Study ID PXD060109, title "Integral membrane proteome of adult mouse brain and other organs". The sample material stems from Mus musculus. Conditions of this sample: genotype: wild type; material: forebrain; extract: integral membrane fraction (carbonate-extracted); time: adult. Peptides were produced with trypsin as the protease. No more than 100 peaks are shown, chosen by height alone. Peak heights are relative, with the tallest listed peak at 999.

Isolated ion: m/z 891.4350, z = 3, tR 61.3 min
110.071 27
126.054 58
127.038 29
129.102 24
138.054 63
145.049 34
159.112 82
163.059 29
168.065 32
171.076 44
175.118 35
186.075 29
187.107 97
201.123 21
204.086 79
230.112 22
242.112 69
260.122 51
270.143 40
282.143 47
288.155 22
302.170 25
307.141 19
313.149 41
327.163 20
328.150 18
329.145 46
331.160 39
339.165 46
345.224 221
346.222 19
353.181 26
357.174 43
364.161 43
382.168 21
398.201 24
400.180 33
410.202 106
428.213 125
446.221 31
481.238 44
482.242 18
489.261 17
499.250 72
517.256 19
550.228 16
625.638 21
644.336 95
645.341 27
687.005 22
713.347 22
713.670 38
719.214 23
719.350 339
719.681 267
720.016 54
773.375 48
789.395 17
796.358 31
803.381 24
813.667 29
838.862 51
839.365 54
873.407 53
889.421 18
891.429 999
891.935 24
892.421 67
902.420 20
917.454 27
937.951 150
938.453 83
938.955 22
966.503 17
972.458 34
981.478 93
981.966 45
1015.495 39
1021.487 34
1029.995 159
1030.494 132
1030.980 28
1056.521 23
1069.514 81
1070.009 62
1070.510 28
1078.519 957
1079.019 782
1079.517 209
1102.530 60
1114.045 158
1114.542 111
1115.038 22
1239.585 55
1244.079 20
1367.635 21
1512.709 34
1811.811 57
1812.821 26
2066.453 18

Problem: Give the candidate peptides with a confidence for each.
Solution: SVTSAAPPSPATTHQHSLEEPSN(deam)GIR
Certainty: very strong

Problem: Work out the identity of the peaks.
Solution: {"891.429": "precursor+++", "1078.519": "y20++", "1079.019": "y20++ M+1", "345.224": "y3", "1079.517": "y20++ M+2", "1029.995": "y19++", "1114.045": "y21++", "937.951": "y17++", "1030.494": "y19++ M+1", "428.213": "b5-H2O", "1114.542": "y21++ M+1", "187.107": "b2", "644.336": "y6", "981.478": "y18++", "938.453": "y17++ M+1", "159.112": "a2", "1069.514": "y20-H2O++", "499.250": "b6-H2O", "242.112": "int TSA-H2O", "1070.009": "y20-H2O++ M+1", "1102.530": "y10", "1239.585": "y11", "260.122": "int TSA", "773.375": "y7", "282.143": "int PPS", "357.174": "b4-H2O", "270.143": "b3-H2O", "1015.495": "y9", "331.160": "int TSAA", "175.118": "y1", "972.458": "y18-H2O++", "1021.487": "y19-NH3++", "446.221": "b5", "1070.510": "y20-H2O++ M+2", "110.071": "imm(H)", "645.341": "y6 M+1", "353.181": "int APPS", "803.381": "y14++", "288.155": "b3", "1115.038": "y21++ M+2", "230.112": "int SAA", "938.955": "y17++ M+2", "201.123": "int VT", "1367.635": "y12", "902.420": "y8", "327.163": "int SAAP", "517.256": "b6", "889.421": "y16++", "966.503": "b11", "489.261": "a6"}

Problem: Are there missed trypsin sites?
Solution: No, none.

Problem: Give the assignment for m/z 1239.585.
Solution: m/z 1239.585, ion y11, the last 11 residues (HSLEEPSNGIR), charge 1+.

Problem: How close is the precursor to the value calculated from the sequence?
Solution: Taking 891.4352 as the calculated m/z, the error equals -0.2 ppm.